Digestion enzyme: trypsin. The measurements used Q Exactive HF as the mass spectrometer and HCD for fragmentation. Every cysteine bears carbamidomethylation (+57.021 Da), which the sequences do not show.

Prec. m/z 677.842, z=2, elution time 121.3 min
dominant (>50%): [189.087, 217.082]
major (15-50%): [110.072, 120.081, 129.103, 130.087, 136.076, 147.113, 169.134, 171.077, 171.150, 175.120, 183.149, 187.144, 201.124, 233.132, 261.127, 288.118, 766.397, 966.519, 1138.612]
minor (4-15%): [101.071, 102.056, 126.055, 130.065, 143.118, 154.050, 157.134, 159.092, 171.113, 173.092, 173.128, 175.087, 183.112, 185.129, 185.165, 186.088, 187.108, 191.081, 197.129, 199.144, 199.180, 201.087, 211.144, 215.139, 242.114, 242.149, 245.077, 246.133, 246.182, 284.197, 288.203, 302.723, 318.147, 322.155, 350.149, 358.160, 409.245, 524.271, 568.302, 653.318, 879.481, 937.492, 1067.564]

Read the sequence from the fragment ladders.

In neutral form, the 2+ precursor at m/z 677.842 has a mass of 1353.669 Da.

y series, C-terminal residue first, counted from water plus a proton (19.018):
y1 147.113: +128.095 = K
y2 246.182: +99.069 = V
y3 409.245: +163.063 = Y
y4 524.271: +115.026 = D
y5 653.318: +129.047 = E
y6 766.397: +113.079 = L/I
y7 879.481: +113.084 = L/I
y8 966.519: +87.038 = S
y9 1067.564: +101.045 = T
y10 1138.612: +71.048 = A
From the last y ion to the intact peptide (MH+): 216.06 = perhaps D + T, or E + S (order unknown)

b series, N-terminal end first, starting from the mass of a proton (1.007):
b2 217.082: +216.075 = perhaps D + T, or E + S (order unknown)
b3 288.118: +71.036 = A

The steps fix {216.075}ATSLLEDYVK, where a mass stands for residues that they leave open. Leu and Ile weigh the same, so both are written L.

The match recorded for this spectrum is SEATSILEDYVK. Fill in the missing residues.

The gap of 216.075 is SE, calculated 216.075.
The whole peptide comes to 1353.666 Da, against 1353.669 measured.

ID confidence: 0.99
Matched peaks: immonium E (102.056) | y1-H2O (129.103) | y1-NH3 (130.087) | immonium Y (136.076) | y1 (147.113) | a2 (189.087) | b2 (217.082) | y2 (246.182) | b3 (288.118) | LED internal (358.160) | y3 (409.245) | y4 (524.271) | y5 (653.318) | y6 (766.397) | y7 (879.481) | y8 (966.519) | y9 (1067.564) | y10 (1138.612)